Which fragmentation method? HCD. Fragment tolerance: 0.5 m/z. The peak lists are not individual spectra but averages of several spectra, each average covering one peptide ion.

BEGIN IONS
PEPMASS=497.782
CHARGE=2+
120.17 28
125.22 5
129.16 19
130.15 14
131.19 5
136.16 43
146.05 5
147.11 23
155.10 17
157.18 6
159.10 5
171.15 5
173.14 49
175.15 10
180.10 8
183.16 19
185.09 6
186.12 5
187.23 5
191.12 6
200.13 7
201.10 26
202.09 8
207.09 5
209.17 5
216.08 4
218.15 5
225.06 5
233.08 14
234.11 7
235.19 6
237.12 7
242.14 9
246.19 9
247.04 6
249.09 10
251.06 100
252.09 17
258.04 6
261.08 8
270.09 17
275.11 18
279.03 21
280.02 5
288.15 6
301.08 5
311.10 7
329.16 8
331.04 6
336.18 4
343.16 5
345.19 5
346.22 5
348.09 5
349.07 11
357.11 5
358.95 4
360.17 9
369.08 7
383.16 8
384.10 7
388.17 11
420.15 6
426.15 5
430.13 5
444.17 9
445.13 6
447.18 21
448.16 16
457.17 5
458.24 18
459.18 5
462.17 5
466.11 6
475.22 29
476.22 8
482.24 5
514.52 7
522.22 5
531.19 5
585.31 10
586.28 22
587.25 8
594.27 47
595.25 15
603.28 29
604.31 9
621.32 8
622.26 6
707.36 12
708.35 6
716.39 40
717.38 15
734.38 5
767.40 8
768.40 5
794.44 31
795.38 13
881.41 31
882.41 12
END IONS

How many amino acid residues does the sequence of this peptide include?
9 amino acid residues.

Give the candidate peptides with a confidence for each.
LSSIFSNVK
Confidence: confident

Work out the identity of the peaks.
- a2+, 173.14
- y5+, 594.27
- y8+, 881.41
- y7+, 794.44
- imm F, 120.17
- b2+, 201.10
- y1+, 147.11
- y4+, 447.18
- b2-H2O+, 183.16
- y1-H2O+, 129.16
- b3-H2O+, 270.09
- y5+ iso1, 595.25
- y7+ iso1, 795.38
- y6+, 707.36
- y8+ iso1, 882.41
- y3+, 360.17
- y2+, 246.19
- b4-H2O+, 383.16
- b3+, 288.15
- y6+ iso1, 708.35
- y3-NH3+, 343.16

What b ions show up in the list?
b2 and b3.

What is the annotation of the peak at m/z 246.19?
That peak, m/z 246.19, is y2+: the last 2 residues (VK), charge 1+.